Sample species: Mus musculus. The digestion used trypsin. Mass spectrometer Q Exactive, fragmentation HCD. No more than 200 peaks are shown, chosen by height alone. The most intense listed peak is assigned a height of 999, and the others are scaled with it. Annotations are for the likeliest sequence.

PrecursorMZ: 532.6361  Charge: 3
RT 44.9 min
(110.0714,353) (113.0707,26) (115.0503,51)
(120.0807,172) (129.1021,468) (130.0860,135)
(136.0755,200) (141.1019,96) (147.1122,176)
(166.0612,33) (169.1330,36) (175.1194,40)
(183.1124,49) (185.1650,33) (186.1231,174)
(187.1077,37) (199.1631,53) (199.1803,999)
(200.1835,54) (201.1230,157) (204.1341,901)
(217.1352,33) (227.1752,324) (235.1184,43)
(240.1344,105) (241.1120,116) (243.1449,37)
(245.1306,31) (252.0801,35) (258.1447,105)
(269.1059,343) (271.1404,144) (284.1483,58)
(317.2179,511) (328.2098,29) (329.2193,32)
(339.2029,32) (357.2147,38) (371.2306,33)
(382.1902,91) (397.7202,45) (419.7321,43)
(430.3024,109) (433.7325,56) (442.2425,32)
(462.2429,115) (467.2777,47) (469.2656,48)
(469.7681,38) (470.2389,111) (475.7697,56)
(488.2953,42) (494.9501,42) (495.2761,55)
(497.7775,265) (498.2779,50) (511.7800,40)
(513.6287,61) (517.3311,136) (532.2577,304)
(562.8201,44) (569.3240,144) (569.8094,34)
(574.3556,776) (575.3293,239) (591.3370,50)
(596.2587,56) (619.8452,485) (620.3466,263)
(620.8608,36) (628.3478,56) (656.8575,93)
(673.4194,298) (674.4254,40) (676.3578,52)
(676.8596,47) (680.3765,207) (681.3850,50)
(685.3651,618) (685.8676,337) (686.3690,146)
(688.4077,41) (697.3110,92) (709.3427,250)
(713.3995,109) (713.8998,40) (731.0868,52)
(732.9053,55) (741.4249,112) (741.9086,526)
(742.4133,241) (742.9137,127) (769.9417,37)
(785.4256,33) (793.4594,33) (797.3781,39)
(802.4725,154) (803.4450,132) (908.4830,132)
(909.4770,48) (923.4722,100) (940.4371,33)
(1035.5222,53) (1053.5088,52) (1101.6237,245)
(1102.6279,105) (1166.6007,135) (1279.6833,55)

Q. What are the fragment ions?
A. {"199.1803": "a2", "204.1341": "y2", "574.3556": "y6", "685.3651": "y12++", "741.9086": "y13++", "317.2179": "y3", "619.8452": "y11++", "129.1021": "y1-H2O", "110.0714": "Imm-H", "269.1059": "int. MH", "685.8676": "y12++ isotope", "227.1752": "b2", "673.4194": "y7", "620.3466": "y11++ isotope", "1101.6237": "y10", "742.4133": "y13++ isotope", "147.1122": "y1", "186.1231": "y2-H2O", "201.1230": "int. SI", "802.4725": "y8", "686.3690": "y12++ 2nd isotope", "517.3311": "y5", "1166.6007": "b10", "130.0860": "y1-NH3", "742.9137": "y13++ 2nd isotope", "241.1120": "int. MH-CO", "462.2429": "b7++", "430.3024": "y4", "258.1447": "int. GSI", "1102.6279": "y10 isotope", "240.1344": "int. GSI-H2O", "923.4722": "b7", "382.1902": "int. LMH", "1279.6833": "b11", "495.2761": "b4", "732.9053": "y13-H2O++", "200.1835": "a2 isotope", "676.3578": "y12-H2O++", "183.1124": "int. SI-H2O", "467.2777": "a4", "676.8596": "y12-H2O++ isotope", "397.7202": "b6++", "511.7800": "b8++", "674.4254": "y7 isotope", "357.2147": "int. VGSI", "187.1077": "y2-NH3", "217.1352": "int. LM-CO", "371.2306": "int. GSII", "245.1306": "int. LM", "328.2098": "y7-H2O++"}

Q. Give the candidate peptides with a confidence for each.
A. LLMHGK(gg)EVGSIIGK
Confidence: 99%

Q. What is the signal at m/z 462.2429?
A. m/z 462.2429, ion b7++, the first 7 residues (LLMHGKE), charge 2+.